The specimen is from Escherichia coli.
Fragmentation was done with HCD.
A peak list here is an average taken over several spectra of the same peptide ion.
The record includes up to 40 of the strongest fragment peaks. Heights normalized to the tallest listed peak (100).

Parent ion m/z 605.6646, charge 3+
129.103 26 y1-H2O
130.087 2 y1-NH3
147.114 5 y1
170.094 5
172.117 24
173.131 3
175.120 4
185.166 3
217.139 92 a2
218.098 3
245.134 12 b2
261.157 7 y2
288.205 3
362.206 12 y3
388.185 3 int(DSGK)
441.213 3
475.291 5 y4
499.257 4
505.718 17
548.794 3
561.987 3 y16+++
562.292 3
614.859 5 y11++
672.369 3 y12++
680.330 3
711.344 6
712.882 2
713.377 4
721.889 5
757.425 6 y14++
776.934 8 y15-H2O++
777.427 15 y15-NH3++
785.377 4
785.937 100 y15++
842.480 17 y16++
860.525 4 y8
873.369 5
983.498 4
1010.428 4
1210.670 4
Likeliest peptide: MIGGIDRPDSGKIITNK
How sure: 99%
Other candidates: none
Mods: none
Elemental formula: C77H135N23O25S
Calculated monoisotopic mass: 1813.9720 Da
Backbone bonds with an ion: 10 of 16
Order not fixed by the main ion series: G4-I5, R7-D9, S10-I13